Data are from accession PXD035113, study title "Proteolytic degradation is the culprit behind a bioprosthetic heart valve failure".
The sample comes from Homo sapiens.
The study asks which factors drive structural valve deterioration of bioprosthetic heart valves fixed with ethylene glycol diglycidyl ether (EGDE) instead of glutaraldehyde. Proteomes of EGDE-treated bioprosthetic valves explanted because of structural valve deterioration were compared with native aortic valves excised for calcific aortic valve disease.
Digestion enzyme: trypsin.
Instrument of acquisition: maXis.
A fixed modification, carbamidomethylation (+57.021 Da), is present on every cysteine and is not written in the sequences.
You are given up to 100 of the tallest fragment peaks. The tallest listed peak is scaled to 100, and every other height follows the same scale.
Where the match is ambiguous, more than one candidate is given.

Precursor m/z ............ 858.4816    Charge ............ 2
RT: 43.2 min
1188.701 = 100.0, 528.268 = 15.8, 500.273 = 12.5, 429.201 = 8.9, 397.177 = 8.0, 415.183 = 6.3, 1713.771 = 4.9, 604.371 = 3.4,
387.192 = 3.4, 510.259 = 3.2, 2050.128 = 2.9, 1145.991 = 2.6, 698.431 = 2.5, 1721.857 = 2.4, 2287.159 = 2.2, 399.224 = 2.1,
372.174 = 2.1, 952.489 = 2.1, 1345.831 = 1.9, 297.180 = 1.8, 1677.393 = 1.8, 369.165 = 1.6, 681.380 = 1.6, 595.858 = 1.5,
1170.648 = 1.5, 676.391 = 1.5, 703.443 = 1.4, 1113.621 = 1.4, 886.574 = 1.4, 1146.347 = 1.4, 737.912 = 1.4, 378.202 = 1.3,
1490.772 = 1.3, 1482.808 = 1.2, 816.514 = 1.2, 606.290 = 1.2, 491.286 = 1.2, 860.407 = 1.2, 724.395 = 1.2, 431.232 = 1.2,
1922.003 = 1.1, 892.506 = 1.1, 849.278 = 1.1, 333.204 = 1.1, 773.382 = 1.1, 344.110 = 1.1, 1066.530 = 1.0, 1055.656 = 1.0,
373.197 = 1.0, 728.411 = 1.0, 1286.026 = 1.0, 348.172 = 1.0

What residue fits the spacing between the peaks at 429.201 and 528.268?
Gap: 99.067 | Match: valine (V) | Residue mass: 99.068

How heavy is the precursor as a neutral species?
Mass (neutral) 1714.949 Da, computed as (m/z − 1.00728) × 2.

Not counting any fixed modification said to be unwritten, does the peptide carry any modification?
Nope.

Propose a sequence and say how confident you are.
IEEGVPQFLVLISSGK
Conf.: 0.99

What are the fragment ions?
y4 at 378.202, y5 at 491.286, y6 at 604.371, y7 at 703.443, y8 at 816.514, y11 at 1188.701, b3 at 372.174, b4 at 429.201, b5 at 528.268, y14-H2O^2 at 728.411, b5-H2O at 510.259, a5 at 500.273, EEGV internal at 415.183, PQFLVL internal at 698.431

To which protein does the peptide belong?
Collagen alpha-3(VI) chain (COL6A3, P12111), residues 1332 to 1347.

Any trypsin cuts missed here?
None.

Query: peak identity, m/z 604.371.
That's y6 at m/z 604.371, in other words the last 6 residues (LISSGK), charge 1+.

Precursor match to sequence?
Against the calculated m/z of 858.4825, the error is -1.1 ppm.